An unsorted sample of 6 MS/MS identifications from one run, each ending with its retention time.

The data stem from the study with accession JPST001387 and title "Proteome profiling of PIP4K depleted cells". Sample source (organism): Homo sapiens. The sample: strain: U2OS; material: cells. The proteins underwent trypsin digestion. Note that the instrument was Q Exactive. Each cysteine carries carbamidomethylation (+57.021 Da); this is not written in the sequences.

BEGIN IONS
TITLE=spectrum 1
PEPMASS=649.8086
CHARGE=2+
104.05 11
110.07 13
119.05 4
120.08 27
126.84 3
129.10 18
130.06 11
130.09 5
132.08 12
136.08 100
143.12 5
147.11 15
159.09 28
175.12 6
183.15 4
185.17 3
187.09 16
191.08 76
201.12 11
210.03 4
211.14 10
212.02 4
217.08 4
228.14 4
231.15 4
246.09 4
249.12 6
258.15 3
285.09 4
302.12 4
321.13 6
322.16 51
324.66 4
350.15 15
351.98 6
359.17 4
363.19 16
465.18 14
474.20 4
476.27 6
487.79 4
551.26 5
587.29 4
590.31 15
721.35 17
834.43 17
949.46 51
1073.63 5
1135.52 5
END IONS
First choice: YWDLMNLSEK [0.99]
Ions assigned:
m/z 147.11: y1 +K
m/z 363.19: y3 +SE
m/z 476.27: y4 +L
m/z 590.31: y5 +N
m/z 721.35: y6 +M
m/z 834.43: y7 +L
m/z 949.46: y8 +D
m/z 350.15: b2 +YW
m/z 465.18: b3 +D
m/z 129.10: y1-H2O
m/z 130.09: y1-NH3
m/z 258.15: y2-H2O
m/z 322.16: a2
m/z 201.12: int(LS)
m/z 217.08: int(SE)
m/z 228.14: int(NL)
m/z 246.09: int(MN)
m/z 302.12: int(WD)
m/z 359.17: int(LMN)
m/z 474.20: int(DLMN)
m/z 104.05: imm(M)
m/z 136.08: imm(Y)
m/z 159.09: imm(W)
RT: 118.3 min

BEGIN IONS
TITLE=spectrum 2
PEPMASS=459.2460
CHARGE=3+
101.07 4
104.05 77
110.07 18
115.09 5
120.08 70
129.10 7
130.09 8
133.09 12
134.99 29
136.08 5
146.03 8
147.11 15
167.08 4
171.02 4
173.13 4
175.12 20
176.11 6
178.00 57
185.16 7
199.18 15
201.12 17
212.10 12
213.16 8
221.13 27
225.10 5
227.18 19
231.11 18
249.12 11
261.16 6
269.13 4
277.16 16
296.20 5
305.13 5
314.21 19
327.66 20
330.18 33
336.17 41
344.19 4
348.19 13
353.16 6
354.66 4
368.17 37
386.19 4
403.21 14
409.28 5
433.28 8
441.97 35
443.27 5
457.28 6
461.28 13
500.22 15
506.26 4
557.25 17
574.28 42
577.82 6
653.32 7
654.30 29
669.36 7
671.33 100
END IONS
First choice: FTVLLMPNGPMR [0.99]
Ions assigned:
m/z 175.12: y1 +R
m/z 403.21: y3 +PM
m/z 574.28: y5 +NG
m/z 671.33: y6 +P
m/z 336.17: y6++
m/z 249.12: b2 +FT
m/z 348.19: b3 +V
m/z 461.28: b4 +L
m/z 386.19: y3-NH3
m/z 557.25: y5-NH3
m/z 654.30: y6-NH3
m/z 327.66: y6-NH3++
m/z 506.26: y9-NH3++
m/z 231.11: b2-H2O
m/z 330.18: b3-H2O
m/z 443.27: b4-H2O
m/z 221.13: a2
m/z 433.28: a4
m/z 173.13: int(TV-CO)
m/z 185.16: int(VL-CO)
m/z 199.18: int(LL-CO)
m/z 201.12: int(TV)
m/z 212.10: int(PN)
m/z 213.16: int(VL)
m/z 227.18: int(LL)
m/z 269.13: int(PNG)
m/z 296.20: int(TVL-H2O)
m/z 314.21: int(TVL)
m/z 104.05: imm(M)
m/z 120.08: imm(F)
RT: 115.2 min

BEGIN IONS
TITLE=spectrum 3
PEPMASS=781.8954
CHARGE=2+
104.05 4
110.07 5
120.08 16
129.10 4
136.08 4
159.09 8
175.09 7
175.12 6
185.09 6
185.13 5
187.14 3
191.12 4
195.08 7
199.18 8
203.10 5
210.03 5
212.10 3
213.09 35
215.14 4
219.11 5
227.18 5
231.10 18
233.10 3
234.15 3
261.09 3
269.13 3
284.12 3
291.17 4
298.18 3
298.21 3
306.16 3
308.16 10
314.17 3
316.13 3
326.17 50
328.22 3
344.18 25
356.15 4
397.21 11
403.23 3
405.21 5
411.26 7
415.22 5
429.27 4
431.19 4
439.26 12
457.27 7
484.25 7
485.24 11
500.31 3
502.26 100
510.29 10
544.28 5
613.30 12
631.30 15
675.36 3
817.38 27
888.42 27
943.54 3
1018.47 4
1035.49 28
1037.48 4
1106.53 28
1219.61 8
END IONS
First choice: ETIIAFAWEPNGSK [0.99]
Ions assigned:
m/z 234.15: y2 +SK
m/z 291.17: y3 +G
m/z 405.21: y4 +N
m/z 502.26: y5 +P
m/z 631.30: y6 +E
m/z 817.38: y7 +W
m/z 888.42: y8 +A
m/z 1035.49: y9 +F
m/z 1106.53: y10 +A
m/z 1219.61: y11 +I
m/z 231.10: b2 +ET
m/z 344.18: b3 +I
m/z 457.27: b4 +I
m/z 675.36: b6 +AF
m/z 129.10: y1-H2O
m/z 484.25: y5-H2O
m/z 485.24: y5-NH3
m/z 613.30: y6-H2O
m/z 1018.47: y9-NH3
m/z 213.09: b2-H2O
m/z 326.17: b3-H2O
m/z 439.26: b4-H2O
m/z 510.29: b5-H2O
m/z 203.10: a2
m/z 429.27: a4
m/z 185.13: int(IA)
m/z 187.14: int(TI-CO)
m/z 191.12: int(AF-CO)
m/z 199.18: int(II-CO)
m/z 212.10: int(PN)
m/z 215.14: int(TI)
m/z 219.11: int(AF)
m/z 227.18: int(II)
m/z 269.13: int(PNG)
m/z 298.21: int(IIA)
m/z 316.13: int(WE)
m/z 328.22: int(TII)
m/z 356.15: int(PNGS)
m/z 403.23: int(IAFA)
m/z 120.08: imm(F)
m/z 159.09: imm(W)
RT: 121.3 min

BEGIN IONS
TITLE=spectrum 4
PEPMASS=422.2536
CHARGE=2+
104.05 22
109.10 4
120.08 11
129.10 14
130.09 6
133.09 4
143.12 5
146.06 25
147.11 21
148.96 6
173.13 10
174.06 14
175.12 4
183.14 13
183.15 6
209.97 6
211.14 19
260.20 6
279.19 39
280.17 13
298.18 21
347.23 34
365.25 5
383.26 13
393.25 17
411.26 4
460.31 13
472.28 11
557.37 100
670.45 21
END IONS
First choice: (+42.01)-MLPLSIK [0.99]
Ions assigned:
m/z 147.11: y1 +K
m/z 260.20: y2 +I
m/z 347.23: y3 +S
m/z 460.31: y4 +L
m/z 557.37: y5 +P
m/z 279.19: y5++
m/z 670.45: y6 +L
m/z 174.06: b1 +(+42.01)-M
m/z 129.10: y1-H2O
m/z 130.09: y1-NH3
m/z 146.06: a1
m/z 211.14: int(LP)
m/z 280.17: int(PLS-H2O)
m/z 298.18: int(PLS)
m/z 411.26: int(LPLS)
m/z 104.05: imm(M)
RT: 135.1 min

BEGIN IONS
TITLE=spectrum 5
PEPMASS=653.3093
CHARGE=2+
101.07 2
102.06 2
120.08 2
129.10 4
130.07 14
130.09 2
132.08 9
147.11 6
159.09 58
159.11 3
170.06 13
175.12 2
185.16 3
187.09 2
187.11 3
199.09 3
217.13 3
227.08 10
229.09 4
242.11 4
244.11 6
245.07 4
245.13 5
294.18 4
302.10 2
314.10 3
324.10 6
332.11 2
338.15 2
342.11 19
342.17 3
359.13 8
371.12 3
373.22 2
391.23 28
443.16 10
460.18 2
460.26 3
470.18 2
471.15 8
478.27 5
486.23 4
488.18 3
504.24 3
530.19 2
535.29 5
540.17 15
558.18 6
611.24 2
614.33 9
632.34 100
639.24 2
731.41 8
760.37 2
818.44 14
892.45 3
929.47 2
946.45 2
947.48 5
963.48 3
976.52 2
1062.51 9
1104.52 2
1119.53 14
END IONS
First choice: WGDESVPGSPFK [0.99]
Ions assigned:
m/z 147.11: y1 +K
m/z 294.18: y2 +F
m/z 391.23: y3 +P
m/z 478.27: y4 +S
m/z 535.29: y5 +G
m/z 632.34: y6 +P
m/z 731.41: y7 +V
m/z 818.44: y8 +S
m/z 947.48: y9 +E
m/z 1062.51: y10 +D
m/z 1119.53: y11 +G
m/z 244.11: b2 +WG
m/z 359.13: b3 +D
m/z 488.18: b4 +E
m/z 129.10: y1-H2O
m/z 130.09: y1-NH3
m/z 373.22: y3-H2O
m/z 460.26: y4-H2O
m/z 614.33: y6-H2O
m/z 929.47: y9-H2O
m/z 460.18: a4
m/z 159.11: int(SV-CO)
m/z 187.11: int(SV)
m/z 217.13: int(PF-CO)
m/z 242.11: int(PGS)
m/z 245.07: int(DE)
m/z 245.13: int(PF)
m/z 302.10: int(GDE)
m/z 314.10: int(DES-H2O)
m/z 332.11: int(DES)
m/z 486.23: int(PGSPF)
m/z 102.06: imm(E)
m/z 120.08: imm(F)
m/z 159.09: imm(W)
RT: 78.4 min

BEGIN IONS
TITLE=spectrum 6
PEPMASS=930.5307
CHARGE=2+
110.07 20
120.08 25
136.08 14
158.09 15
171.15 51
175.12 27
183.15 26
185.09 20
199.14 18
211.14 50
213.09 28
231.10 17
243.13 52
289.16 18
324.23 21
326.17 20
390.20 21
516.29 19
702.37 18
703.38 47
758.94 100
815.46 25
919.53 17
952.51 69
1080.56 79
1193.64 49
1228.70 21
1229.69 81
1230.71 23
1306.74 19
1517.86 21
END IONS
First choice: ETLPLLLQHLWQVNR [0.99]
Ions assigned:
m/z 175.12: y1 +R
m/z 289.16: y2 +N
m/z 516.29: y4 +QV
m/z 702.37: y5 +W
m/z 815.46: y6 +L
m/z 952.51: y7 +H
m/z 1080.56: y8 +Q
m/z 1193.64: y9 +L
m/z 1306.74: y10 +L
m/z 758.94: y12++ +PL
m/z 231.10: b2 +ET
m/z 158.09: y1-NH3
m/z 213.09: b2-H2O
m/z 326.17: b3-H2O
m/z 183.15: int(LP-CO)
m/z 211.14: int(LP)
m/z 324.23: int(LPL)
m/z 110.07: imm(H)
RT: 142.8 min